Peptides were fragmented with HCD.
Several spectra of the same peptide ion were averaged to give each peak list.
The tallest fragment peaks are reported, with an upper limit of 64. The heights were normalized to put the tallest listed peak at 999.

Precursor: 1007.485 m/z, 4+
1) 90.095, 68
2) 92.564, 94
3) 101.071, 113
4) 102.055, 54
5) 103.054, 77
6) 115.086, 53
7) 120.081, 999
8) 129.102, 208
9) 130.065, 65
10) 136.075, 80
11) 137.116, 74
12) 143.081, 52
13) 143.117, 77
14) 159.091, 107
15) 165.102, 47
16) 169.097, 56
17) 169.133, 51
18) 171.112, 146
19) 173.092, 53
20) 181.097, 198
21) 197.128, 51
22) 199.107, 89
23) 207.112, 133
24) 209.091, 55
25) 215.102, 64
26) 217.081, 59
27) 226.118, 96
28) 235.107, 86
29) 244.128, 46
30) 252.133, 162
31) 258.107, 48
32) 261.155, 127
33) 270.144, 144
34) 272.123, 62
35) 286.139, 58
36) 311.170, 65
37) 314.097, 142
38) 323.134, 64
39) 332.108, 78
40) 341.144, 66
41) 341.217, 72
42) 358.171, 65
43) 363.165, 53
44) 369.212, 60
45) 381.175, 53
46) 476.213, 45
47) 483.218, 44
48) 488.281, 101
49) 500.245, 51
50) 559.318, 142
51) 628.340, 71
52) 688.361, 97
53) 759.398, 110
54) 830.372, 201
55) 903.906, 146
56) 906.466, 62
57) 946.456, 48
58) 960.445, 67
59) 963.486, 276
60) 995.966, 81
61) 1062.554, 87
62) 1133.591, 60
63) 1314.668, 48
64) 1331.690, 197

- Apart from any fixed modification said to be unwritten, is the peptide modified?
  No reportable modification.

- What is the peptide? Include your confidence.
  AADNKKPVNSWTCEDFLAVDESFQPTAVGFAEALNNK
P(correct): 99%

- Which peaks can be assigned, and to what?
  101.07 = imm Q, 102.06 = imm E, 115.09 = a2, 120.08 = imm F, 129.10 = y1-18, 143.08 = b2, 143.12 = internal AV-28, 159.09 = imm W, 169.13 = internal PV-28, 171.11 = internal AV, 173.09 = internal TA, 181.10 = internal PT-18, 197.13 = internal PV, 199.11 = internal PT, 207.11 = internal SF-28, 215.10 = internal VD, 217.08 = internal ES, 226.12 = internal QP, 235.11 = internal SF, 244.13 = y2-17, 252.13 = internal PTA-18, 258.11 = b3, 261.16 = y2, 270.14 = internal PTA, 272.12 = internal AEA, 286.14 = internal AVD, 311.17 = internal PVN, 314.10 = internal DES-18, 332.11 = internal DES, 358.17 = y3-17, 363.17 = internal SFQ, 369.21 = internal PTAV, 483.22 = b5-17, 488.28 = y4, 500.25 = b5, 559.32 = y5, 628.34 = b6, 688.36 = y6, 759.40 = y7, 830.37 = b15^2, 903.91 = b16^2, 906.47 = y8, 946.46 = y9-17, 960.45 = b17^2, 963.49 = y9, 995.97 = b18^2, 1062.55 = y10, 1133.59 = y11, 1314.67 = y13-17, 1331.69 = y13

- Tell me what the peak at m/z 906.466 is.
  Peak at m/z 906.466, assigned y8: the last 8 residues (FAEALNNK), charge 1+.

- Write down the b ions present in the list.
  b2, b3, b5, b6, b15, b16, b17 and b18.

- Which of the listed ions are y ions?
  y2, y4, y5, y6, y7, y8, y9, y10, y11 and y13.